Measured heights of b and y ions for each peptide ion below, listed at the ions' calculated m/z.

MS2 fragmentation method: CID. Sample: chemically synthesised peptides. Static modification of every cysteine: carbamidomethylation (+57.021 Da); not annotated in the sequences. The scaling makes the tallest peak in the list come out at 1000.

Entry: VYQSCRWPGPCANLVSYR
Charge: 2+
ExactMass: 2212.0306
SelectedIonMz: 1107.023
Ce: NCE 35
peaks:
  - {mz: 338.18, rel_int: 30, assignment: "y_2+"}
  - {mz: 391.20, rel_int: 40, assignment: "b_3+"}
  - {mz: 425.21, rel_int: 80, assignment: "y_3+"}
  - {mz: 478.23, rel_int: 20, assignment: "b_4+"}
  - {mz: 524.28, rel_int: 50, assignment: "y_4+"}
  - {mz: 568.78, rel_int: 20, assignment: "y_10++"}
  - {mz: 616.29, rel_int: 20, assignment: "b_10++"}
  - {mz: 617.31, rel_int: 30, assignment: "y_11++"}
  - {mz: 637.37, rel_int: 80, assignment: "y_5+"}
  - {mz: 638.26, rel_int: 80, assignment: "b_5+"}
  - {mz: 696.30, rel_int: 20, assignment: "b_11++"}
  - {mz: 710.35, rel_int: 70, assignment: "y_12++"}
  - {mz: 731.82, rel_int: 20, assignment: "b_12++"}
  - {mz: 751.41, rel_int: 90, assignment: "y_6+"}
  - {mz: 788.84, rel_int: 140, assignment: "b_13++"}
  - {mz: 794.36, rel_int: 490, assignment: "b_6+"}
  - {mz: 822.45, rel_int: 100, assignment: "y_7+"}
  - {mz: 868.41, rel_int: 110, assignment: "y_14++"}
  - {mz: 894.92, rel_int: 40, assignment: "b_15++"}
  - {mz: 911.93, rel_int: 10, assignment: "y_15++"}
  - {mz: 938.44, rel_int: 50, assignment: "b_16++"}
  - {mz: 980.44, rel_int: 400, assignment: "b_7+"}
  - {mz: 982.48, rel_int: 210, assignment: "y_8+"}
  - {mz: 1019.97, rel_int: 50, assignment: "b_17++"}
  - {mz: 1077.49, rel_int: 120, assignment: "b_8+"}
  - {mz: 1079.53, rel_int: 160, assignment: "y_9+"}
  - {mz: 1134.51, rel_int: 120, assignment: "b_9+"}
  - {mz: 1136.55, rel_int: 130, assignment: "y_10+"}
  - {mz: 1231.57, rel_int: 20, assignment: "b_10+"}
  - {mz: 1233.60, rel_int: 1000, assignment: "y_11+"}
  - {mz: 1391.60, rel_int: 20, assignment: "b_11+"}
  - {mz: 1419.68, rel_int: 270, assignment: "y_12+"}
  - {mz: 1462.64, rel_int: 40, assignment: "b_12+"}
  - {mz: 1576.68, rel_int: 40, assignment: "b_13+"}
  - {mz: 1689.76, rel_int: 10, assignment: "b_14+"}
  - {mz: 1788.83, rel_int: 40, assignment: "b_15+"}

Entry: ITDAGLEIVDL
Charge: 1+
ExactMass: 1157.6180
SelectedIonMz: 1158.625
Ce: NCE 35
peaks:
  - {mz: 458.22, rel_int: 30, assignment: "b_5+"}
  - {mz: 571.31, rel_int: 60, assignment: "b_6+"}
  - {mz: 588.32, rel_int: 30, assignment: "y_5+"}
  - {mz: 700.35, rel_int: 330, assignment: "b_7+"}
  - {mz: 701.41, rel_int: 40, assignment: "y_6+"}
  - {mz: 758.43, rel_int: 30, assignment: "y_7+"}
  - {mz: 813.44, rel_int: 770, assignment: "b_8+"}
  - {mz: 829.47, rel_int: 40, assignment: "y_8+"}
  - {mz: 912.50, rel_int: 1000, assignment: "b_9+"}
  - {mz: 944.49, rel_int: 20, assignment: "y_9+"}
  - {mz: 1027.53, rel_int: 690, assignment: "b_10+"}
  - {mz: 1045.54, rel_int: 20, assignment: "y_10+"}

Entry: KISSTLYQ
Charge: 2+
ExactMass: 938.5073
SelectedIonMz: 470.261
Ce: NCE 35
peaks:
  - {mz: 147.08, rel_int: 230, assignment: "y_1+"}
  - {mz: 242.19, rel_int: 50, assignment: "b_2+"}
  - {mz: 310.14, rel_int: 560, assignment: "y_2+"}
  - {mz: 315.69, rel_int: 40, assignment: "b_6++"}
  - {mz: 329.22, rel_int: 100, assignment: "b_3+"}
  - {mz: 397.23, rel_int: 50, assignment: "b_7++"}
  - {mz: 416.25, rel_int: 110, assignment: "b_4+"}
  - {mz: 423.22, rel_int: 110, assignment: "y_3+"}
  - {mz: 517.30, rel_int: 100, assignment: "b_5+"}
  - {mz: 524.27, rel_int: 60, assignment: "y_4+"}
  - {mz: 611.30, rel_int: 90, assignment: "y_5+"}
  - {mz: 630.38, rel_int: 610, assignment: "b_6+"}
  - {mz: 698.34, rel_int: 140, assignment: "y_6+"}
  - {mz: 793.45, rel_int: 1000, assignment: "b_7+"}

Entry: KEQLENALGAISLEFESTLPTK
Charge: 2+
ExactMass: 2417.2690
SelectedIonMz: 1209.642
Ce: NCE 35
peaks:
  - {mz: 345.21, rel_int: 125, assignment: "y_3+"}
  - {mz: 458.30, rel_int: 56, assignment: "y_4+"}
  - {mz: 499.29, rel_int: 56, assignment: "b_4+"}
  - {mz: 559.34, rel_int: 56, assignment: "y_5+"}
  - {mz: 628.33, rel_int: 139, assignment: "b_5+"}
  - {mz: 646.38, rel_int: 153, assignment: "y_6+"}
  - {mz: 682.87, rel_int: 28, assignment: "y_12++"}
  - {mz: 684.38, rel_int: 14, assignment: "b_13++"}
  - {mz: 742.37, rel_int: 125, assignment: "b_6+"}
  - {mz: 775.42, rel_int: 97, assignment: "y_7+"}
  - {mz: 813.41, rel_int: 167, assignment: "b_7+"}
  - {mz: 822.44, rel_int: 56, assignment: "b_15++"}
  - {mz: 838.96, rel_int: 28, assignment: "y_16++"}
  - {mz: 886.96, rel_int: 28, assignment: "b_16++"}
  - {mz: 922.49, rel_int: 292, assignment: "y_8+"}
  - {mz: 926.49, rel_int: 472, assignment: "b_8+"}
  - {mz: 930.47, rel_int: 28, assignment: "b_17++"}
  - {mz: 960.50, rel_int: 28, assignment: "y_18++"}
  - {mz: 981.00, rel_int: 14, assignment: "b_18++"}
  - {mz: 983.52, rel_int: 167, assignment: "b_9+"}
  - {mz: 1037.54, rel_int: 111, assignment: "b_19++"}
  - {mz: 1051.53, rel_int: 319, assignment: "y_9+"}
  - {mz: 1054.55, rel_int: 347, assignment: "b_10+"}
  - {mz: 1081.07, rel_int: 14, assignment: "y_20++"}
  - {mz: 1136.59, rel_int: 42, assignment: "b_21++"}
  - {mz: 1145.59, rel_int: 83, assignment: "y_21++"}
  - {mz: 1164.61, rel_int: 236, assignment: "y_10+"}
  - {mz: 1167.64, rel_int: 819, assignment: "b_11+"}
  - {mz: 1251.65, rel_int: 1000, assignment: "y_11+"}
  - {mz: 1254.67, rel_int: 139, assignment: "b_12+"}
  - {mz: 1364.73, rel_int: 389, assignment: "y_12+"}
  - {mz: 1367.75, rel_int: 181, assignment: "b_13+"}
  - {mz: 1435.77, rel_int: 208, assignment: "y_13+"}
  - {mz: 1492.79, rel_int: 847, assignment: "y_14+"}
  - {mz: 1496.80, rel_int: 167, assignment: "b_14+"}
  - {mz: 1605.87, rel_int: 333, assignment: "y_15+"}
  - {mz: 1643.86, rel_int: 69, assignment: "b_15+"}
  - {mz: 1676.91, rel_int: 153, assignment: "y_16+"}
  - {mz: 1772.91, rel_int: 69, assignment: "b_16+"}
  - {mz: 1790.95, rel_int: 181, assignment: "y_17+"}
  - {mz: 1859.94, rel_int: 14, assignment: "b_17+"}
  - {mz: 1920.00, rel_int: 56, assignment: "y_18+"}
  - {mz: 1960.99, rel_int: 28, assignment: "b_18+"}

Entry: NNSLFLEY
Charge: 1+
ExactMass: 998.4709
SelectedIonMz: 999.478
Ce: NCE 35
peaks:
  - {mz: 316.13, rel_int: 13, assignment: "b_3+"}
  - {mz: 429.21, rel_int: 66, assignment: "b_4+"}
  - {mz: 571.28, rel_int: 132, assignment: "y_4+"}
  - {mz: 576.28, rel_int: 250, assignment: "b_5+"}
  - {mz: 684.36, rel_int: 53, assignment: "y_5+"}
  - {mz: 689.36, rel_int: 408, assignment: "b_6+"}
  - {mz: 771.39, rel_int: 39, assignment: "y_6+"}
  - {mz: 818.40, rel_int: 1000, assignment: "b_7+"}

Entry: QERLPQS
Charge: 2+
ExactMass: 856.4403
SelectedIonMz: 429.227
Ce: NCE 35
peaks:
  - {mz: 234.11, rel_int: 30, assignment: "y_2+"}
  - {mz: 258.11, rel_int: 45, assignment: "b_2+"}
  - {mz: 300.68, rel_int: 15, assignment: "y_5++"}
  - {mz: 312.68, rel_int: 254, assignment: "b_5++"}
  - {mz: 331.16, rel_int: 269, assignment: "y_3+"}
  - {mz: 365.20, rel_int: 75, assignment: "y_6++"}
  - {mz: 376.71, rel_int: 1000, assignment: "b_6++"}
  - {mz: 414.21, rel_int: 179, assignment: "b_3+"}
  - {mz: 444.25, rel_int: 30, assignment: "y_4+"}
  - {mz: 527.29, rel_int: 149, assignment: "b_4+"}
  - {mz: 600.35, rel_int: 75, assignment: "y_5+"}
  - {mz: 624.35, rel_int: 75, assignment: "b_5+"}
  - {mz: 729.39, rel_int: 30, assignment: "y_6+"}
  - {mz: 752.40, rel_int: 15, assignment: "b_6+"}